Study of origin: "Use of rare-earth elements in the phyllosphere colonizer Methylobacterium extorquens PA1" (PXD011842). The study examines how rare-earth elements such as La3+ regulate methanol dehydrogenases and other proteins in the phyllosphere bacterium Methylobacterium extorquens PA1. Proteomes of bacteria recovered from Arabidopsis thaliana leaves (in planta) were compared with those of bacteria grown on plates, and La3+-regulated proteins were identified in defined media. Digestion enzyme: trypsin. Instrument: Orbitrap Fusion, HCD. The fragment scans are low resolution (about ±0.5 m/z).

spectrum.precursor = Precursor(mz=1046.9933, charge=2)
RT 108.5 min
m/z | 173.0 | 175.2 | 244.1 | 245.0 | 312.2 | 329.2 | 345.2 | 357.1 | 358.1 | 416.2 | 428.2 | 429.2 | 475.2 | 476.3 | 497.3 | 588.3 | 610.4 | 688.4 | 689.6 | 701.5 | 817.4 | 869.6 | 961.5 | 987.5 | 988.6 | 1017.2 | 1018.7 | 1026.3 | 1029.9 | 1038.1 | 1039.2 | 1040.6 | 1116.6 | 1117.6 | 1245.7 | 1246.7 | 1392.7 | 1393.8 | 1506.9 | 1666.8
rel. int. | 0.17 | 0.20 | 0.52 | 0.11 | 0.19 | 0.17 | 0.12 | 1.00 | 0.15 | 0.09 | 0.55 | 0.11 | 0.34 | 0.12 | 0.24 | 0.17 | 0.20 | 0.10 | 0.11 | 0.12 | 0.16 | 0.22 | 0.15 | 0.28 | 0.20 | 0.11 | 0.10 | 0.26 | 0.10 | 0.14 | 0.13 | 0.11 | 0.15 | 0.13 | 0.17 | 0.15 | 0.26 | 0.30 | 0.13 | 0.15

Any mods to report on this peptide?
Yes, record carbamylation on the N-terminus and carbamidomethylation on C5.

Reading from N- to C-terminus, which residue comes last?
Arginine, R.

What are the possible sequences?
(carb)-EALAC(cam)LFEEGLENVYHR
Confidence: good

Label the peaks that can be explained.
b1 173.0 | y1 175.2 | b2 244.1 | y2 312.2 | a3 329.2 | b3 357.1 | b3 isotope 358.1 | b4 428.2 | b4 isotope 429.2 | y3 475.2 | y3 isotope 476.3 | b5 588.3 | y5 688.4 | b6 701.5 | y6 817.4 | y8 987.5 | y8 isotope 988.6 | parent-H2O++ 1038.1 | y9 1116.6 | y9 isotope 1117.6 | y10 1245.7 | y10 isotope 1246.7 | y11 1392.7

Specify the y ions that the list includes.
y1, y2, y3, y5, y6, y8, y9, y10 and y11.

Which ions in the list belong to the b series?
b1, b2, b3, b4, b5 and b6.

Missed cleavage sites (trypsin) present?
None.

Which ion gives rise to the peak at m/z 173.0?
Assignment for m/z 173.0: b1, i.e. the first residue (E), charge 1+.